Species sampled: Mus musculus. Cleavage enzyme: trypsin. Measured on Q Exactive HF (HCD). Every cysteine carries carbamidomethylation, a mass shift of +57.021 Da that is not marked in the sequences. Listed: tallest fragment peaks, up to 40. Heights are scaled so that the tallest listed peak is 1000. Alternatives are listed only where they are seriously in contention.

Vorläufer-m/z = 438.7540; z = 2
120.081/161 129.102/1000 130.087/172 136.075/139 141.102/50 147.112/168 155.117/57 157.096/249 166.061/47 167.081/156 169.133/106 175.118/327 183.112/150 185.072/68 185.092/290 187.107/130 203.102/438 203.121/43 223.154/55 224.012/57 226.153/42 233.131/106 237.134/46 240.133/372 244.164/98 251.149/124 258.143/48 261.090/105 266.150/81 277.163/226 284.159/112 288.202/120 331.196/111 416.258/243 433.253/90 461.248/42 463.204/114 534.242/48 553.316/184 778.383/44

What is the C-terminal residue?
R = arginine.

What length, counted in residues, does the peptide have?
It has 7 residues.

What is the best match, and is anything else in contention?
(pyro)-QVLHQLR [95%]

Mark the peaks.
y1 175.118 | a2 183.112 | y4(2+) 277.163 | y2 288.202 | y3 416.258 | a4 433.253 | b4 461.248 | y4 553.316

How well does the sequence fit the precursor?
We calculate m/z 438.7561, so the error is -4.9 ppm.